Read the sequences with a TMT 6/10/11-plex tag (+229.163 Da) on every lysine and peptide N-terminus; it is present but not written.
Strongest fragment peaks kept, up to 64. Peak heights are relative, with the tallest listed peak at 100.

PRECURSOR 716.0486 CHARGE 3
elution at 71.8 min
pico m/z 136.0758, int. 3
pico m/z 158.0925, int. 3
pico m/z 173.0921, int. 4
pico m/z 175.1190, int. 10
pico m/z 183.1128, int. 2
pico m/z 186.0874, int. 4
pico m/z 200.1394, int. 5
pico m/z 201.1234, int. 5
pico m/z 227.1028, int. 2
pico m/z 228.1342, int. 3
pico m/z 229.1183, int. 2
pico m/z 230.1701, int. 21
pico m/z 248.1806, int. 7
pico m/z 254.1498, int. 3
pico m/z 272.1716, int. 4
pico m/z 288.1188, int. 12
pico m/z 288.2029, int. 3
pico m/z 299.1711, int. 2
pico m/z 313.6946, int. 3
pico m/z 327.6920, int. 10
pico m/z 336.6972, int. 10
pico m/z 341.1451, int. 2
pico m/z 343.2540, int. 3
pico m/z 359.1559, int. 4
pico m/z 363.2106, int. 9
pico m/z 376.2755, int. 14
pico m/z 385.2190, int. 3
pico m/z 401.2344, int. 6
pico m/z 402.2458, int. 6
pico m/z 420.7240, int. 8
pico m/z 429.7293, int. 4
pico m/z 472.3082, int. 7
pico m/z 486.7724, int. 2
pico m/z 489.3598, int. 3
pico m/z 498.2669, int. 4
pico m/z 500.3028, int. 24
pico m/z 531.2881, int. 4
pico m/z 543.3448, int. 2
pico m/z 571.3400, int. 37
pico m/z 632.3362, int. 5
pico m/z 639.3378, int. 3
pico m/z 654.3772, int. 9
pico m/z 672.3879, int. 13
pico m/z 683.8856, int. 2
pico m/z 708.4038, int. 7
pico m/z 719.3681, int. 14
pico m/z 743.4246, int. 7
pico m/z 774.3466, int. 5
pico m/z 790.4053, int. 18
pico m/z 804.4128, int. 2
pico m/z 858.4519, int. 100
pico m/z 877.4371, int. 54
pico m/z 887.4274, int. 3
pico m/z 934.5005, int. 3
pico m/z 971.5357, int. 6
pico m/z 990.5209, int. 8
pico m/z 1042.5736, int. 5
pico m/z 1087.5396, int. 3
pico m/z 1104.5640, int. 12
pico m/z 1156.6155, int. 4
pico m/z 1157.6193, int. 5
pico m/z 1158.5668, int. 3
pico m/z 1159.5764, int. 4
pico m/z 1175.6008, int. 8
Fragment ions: 175.1190 -> y1+ | 288.2029 -> y2+ | 402.2458 -> y3+ | 531.2881 -> y4+ | 632.3362 -> y5+ | 719.3681 -> y6+ | 790.4053 -> y7+ | 877.4371 -> y8+ | 990.5209 -> y9+ | 1104.5640 -> y10+ | 1175.6008 -> y11+ | 401.2344 -> b3+ | 500.3028 -> b4+ | 571.3400 -> b5+ | 672.3879 -> b6+ | 743.4246 -> b7+ | 858.4519 -> b8+ | 971.5357 -> b9+ | 1042.5736 -> b10+ | 1156.6155 -> b11+ | 158.0925 -> y1-NH3+ | 385.2190 -> y3-NH3+ | 1087.5396 -> y10-NH3+ | 1158.5668 -> y11-NH3+ | 654.3772 -> b6-H2O+ | 472.3082 -> a4+ | 543.3448 -> a5+ | 173.0921 -> internal-AT | 183.1128 -> internal-IS-H2O | 186.0874 -> internal-AN | 200.1394 -> internal-NI-CO | 201.1234 -> internal-IS | 228.1342 -> internal-NI | 229.1183 -> internal-DI | 288.1188 -> internal-TAD | 299.1711 -> internal-IAN | 359.1559 -> internal-ATAD | 230.1701 -> intact tag | 1157.6193 -> b11+ 13C | 1159.5764 -> y11-NH3+ 13C
Assignment: GGGVATADIANISASTENLR
Match confidence: confident, 99%
Elemental formula: C86[13C]4H153N26[15N]O33; Precursor error: +0.5 ppm; Species: Drosophila melanogaster; Observed mass: 2145.124 Da; Order not fixed by the main ion series: G1-G3

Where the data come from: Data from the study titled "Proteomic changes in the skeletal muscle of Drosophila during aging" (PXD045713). Organism of origin: Drosophila melanogaster. Conditions of this sample: run type: fraction series; strain: w1118; material: thorax (skeletal muscle), male; mixed conditions: age 1 week and 8 weeks; fraction: 12. The enzyme used for digestion was trypsin. Acquired on Orbitrap Fusion with HCD.